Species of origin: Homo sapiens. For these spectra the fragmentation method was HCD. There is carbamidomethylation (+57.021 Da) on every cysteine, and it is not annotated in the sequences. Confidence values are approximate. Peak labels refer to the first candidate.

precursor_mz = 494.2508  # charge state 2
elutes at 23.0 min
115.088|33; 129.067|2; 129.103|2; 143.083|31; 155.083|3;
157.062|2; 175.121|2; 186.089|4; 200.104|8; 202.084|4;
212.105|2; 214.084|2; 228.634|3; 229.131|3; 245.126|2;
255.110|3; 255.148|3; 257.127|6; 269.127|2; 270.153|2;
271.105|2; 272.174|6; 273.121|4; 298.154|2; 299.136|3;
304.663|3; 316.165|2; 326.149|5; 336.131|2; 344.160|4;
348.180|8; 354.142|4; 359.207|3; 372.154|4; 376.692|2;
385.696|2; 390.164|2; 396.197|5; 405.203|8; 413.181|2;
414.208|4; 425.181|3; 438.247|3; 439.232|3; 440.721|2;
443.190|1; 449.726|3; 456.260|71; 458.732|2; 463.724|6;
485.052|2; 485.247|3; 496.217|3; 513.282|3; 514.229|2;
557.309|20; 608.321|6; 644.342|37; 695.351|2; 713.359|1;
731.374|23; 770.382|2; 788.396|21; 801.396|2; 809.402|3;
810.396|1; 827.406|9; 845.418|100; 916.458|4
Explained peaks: y9 845.418, y4 456.260, y6 644.342, a2 115.088, b2 143.083, y7 731.374, y8 788.396, y5 557.309, y9-H2O 827.406, b3 200.104, b4 257.127, y2 272.174, b5-H2O 326.149, b5 344.160, y9-H2O++ 414.208, internal-GGS 202.084, internal-AGGS 273.121, y10 916.458, internal-AGG 186.089, y3 359.207, y2-NH3 255.148, prec-H2O++ 485.247, a4 229.131, y4-H2O 438.247, y4-NH3 439.232, y10-H2O++ 449.726, y5-H2O++ 270.153, internal-AG 129.067, y1 175.121, a5 316.165, y10++ 458.732, y8-H2O 770.382, b7-H2O 514.229, b6-H2O 413.181, y8-H2O++ 385.696, y7-H2O 713.359
Proposed sequence: AAGGSSTPSPR
Reliability: 99%
Formula: C39H66N14O16
Calculated monoisotopic mass: 986.4781 Da
Matched intensity: 82%
Stretches of unproven order: none